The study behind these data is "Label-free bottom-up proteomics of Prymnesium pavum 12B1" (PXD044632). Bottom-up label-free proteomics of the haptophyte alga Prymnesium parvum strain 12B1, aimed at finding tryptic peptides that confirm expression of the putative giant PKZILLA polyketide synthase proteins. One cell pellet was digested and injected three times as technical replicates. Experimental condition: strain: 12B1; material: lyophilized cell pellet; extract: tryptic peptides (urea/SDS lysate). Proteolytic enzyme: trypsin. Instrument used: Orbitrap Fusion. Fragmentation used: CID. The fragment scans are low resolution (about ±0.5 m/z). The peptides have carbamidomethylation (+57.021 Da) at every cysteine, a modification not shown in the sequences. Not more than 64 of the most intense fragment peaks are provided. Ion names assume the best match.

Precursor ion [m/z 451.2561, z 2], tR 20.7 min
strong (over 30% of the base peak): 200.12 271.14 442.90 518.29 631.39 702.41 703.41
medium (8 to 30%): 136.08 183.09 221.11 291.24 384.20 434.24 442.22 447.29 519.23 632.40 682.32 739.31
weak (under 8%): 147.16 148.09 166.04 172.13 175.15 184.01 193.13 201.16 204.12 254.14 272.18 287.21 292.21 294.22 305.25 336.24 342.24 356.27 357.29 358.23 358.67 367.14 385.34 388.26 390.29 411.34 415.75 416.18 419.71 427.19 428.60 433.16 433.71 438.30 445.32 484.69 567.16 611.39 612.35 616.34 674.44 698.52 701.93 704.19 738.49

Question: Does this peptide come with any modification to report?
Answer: Nope.

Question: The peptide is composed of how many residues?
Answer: Residues: 10.

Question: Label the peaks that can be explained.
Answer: y1 +K 147.16, y2 +G 204.12, y3 +S 291.24, y4 +V 390.29, y5 +G 447.29, y6 +A 518.29, y7 +I 631.39, y8 +A 702.41, b2 +AQ 200.12, b3 +A 271.14, b4 +I 384.20, b7 +AGV 611.39, b2-NH3 183.09, b3-NH3 254.14, b4-NH3 367.14, a2 172.13, a4 356.27, p-H2O 2+ 442.22, b4 iso1 385.34, y6 iso1 519.23, y7 iso1 632.40, y8 iso1 703.41

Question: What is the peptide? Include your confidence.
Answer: AQAIAGVSGK (99%)

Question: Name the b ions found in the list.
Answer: b2, b3, b4 and b7.